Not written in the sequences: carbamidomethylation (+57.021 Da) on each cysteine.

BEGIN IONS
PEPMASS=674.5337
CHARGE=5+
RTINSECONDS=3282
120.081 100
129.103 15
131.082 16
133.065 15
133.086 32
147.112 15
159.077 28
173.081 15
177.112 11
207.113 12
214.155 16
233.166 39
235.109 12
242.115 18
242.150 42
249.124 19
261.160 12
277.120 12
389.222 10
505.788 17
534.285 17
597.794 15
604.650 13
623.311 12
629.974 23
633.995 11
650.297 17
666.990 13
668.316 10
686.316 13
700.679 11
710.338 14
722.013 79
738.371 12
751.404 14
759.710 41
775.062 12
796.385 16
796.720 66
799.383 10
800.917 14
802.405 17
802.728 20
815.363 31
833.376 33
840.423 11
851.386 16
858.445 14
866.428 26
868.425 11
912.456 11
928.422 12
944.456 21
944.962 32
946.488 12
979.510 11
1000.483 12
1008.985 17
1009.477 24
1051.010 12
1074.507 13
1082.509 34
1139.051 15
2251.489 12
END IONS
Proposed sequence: GTTGTQASFLQLFEGDDHKVEQLDKM(ox)VTEK
Confidence in the match: 90%
Backbone bonds with an ion: 14 of 29
Source protein: Adenylosuccinate lyase (ADSL, P30566)
Location: 200-229
Matched peaks: imm(F) = 120.08, y1-H2O = 129.10, a2 = 131.08, y1 = 147.11, b2 = 159.08, int. SF-CO = 207.11, int. LQ-CO = 214.16, int. FL-CO = 233.17, int. SF = 235.11, b3-H2O = 242.12, int. LQ = 242.15, int. FE-CO = 249.12, int. FL = 261.16, int. FE = 277.12, y13^3+ = 534.29, y5 = 623.31, y16^3+ = 629.97, b8-H2O = 686.32, y18^3+ = 722.01, y6 = 751.40, y19^3+ = 759.71, y13^2+ = 800.92, y20^3+ = 802.41, b9-H2O = 833.38, b9 = 851.39, y14^2+ = 858.45, y7 = 866.43, y16-CH4SO^2+ = 912.46, y16^2+ = 944.46, y16^2+ isotope = 944.96, y8 = 979.51, y17-NH3^2+ = 1000.48, y17^2+ = 1008.99, b11-H2O = 1074.51, y18^2+ = 1082.51, y19^2+ = 1139.05

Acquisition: The sample was prepared from Homo sapiens. Enzymatic digestion was performed using trypsin. Acquisition details: instrument Q Exactive, fragmentation HCD.